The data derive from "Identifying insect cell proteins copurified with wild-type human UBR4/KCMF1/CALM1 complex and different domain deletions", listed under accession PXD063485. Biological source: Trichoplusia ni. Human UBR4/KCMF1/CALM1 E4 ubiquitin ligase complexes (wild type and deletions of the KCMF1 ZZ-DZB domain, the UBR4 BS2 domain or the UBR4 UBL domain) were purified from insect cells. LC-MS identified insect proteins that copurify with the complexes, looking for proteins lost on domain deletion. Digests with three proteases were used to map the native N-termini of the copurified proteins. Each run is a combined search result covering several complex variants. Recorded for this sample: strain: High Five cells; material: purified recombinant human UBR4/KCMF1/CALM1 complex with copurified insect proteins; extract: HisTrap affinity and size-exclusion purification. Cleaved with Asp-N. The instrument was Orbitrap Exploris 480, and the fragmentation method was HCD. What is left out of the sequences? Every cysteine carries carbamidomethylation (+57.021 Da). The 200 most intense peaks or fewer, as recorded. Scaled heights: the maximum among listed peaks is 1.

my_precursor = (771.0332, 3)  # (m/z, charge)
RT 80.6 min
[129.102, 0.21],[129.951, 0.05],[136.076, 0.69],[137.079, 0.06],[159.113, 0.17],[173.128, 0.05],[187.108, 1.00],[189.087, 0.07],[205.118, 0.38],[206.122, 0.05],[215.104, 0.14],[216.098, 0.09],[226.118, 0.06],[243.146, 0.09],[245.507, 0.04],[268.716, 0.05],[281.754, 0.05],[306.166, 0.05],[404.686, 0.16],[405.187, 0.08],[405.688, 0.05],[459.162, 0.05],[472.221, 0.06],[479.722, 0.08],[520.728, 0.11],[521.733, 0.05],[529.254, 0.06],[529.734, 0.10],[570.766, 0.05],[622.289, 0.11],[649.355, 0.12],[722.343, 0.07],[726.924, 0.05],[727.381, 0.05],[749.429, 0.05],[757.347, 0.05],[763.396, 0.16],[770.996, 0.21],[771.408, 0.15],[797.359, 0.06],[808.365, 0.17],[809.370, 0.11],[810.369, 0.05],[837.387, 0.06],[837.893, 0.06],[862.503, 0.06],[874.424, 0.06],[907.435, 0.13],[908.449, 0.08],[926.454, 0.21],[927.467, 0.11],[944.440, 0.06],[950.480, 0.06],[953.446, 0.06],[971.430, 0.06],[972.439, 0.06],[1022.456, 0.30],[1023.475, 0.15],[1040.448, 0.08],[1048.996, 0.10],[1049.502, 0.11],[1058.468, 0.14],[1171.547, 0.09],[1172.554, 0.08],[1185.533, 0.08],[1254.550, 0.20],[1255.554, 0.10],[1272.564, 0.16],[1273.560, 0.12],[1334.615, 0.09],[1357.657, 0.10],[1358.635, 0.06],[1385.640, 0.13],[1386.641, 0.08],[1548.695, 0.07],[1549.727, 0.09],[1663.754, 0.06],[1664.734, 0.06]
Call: DVPFREYDYSLYNKNTTSV
Probability correct: 99%
Could also be: none in contention
Mods: none
Molecular formula: C104H151N25O35
Theoretical neutral mass: 2310.0804 Da
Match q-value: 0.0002
Neutral mass: 2310.078 Da
Order not shown by the fragments: D1-V2, P3-Y7, K14-T16, S18-V19
Identified fragments:
y2 205.118
y3 306.166
y6 649.355
y7 763.396
y8 926.454
y17(2+) 1048.996
b2 215.104
b7 907.435
b8 1022.456
b9 1185.533
b10 1272.564
b11 1385.640
b12 1548.695
y13-H2O 1549.727
b10-H2O 1254.550
b15-NH3(2+) 944.440
a2 187.108
int TS 189.087
int NT 216.098
int NK 243.146
int PFREYD 808.365
immonium Y 136.076
immonium Y isotope 137.079
y2 isotope 206.122
int PFREYD isotope 809.370
int PFREYD 2nd isotope 810.369
y17(2+) isotope 1049.502
b10-H2O isotope 1255.554
b10 isotope 1273.560
b11 isotope 1386.641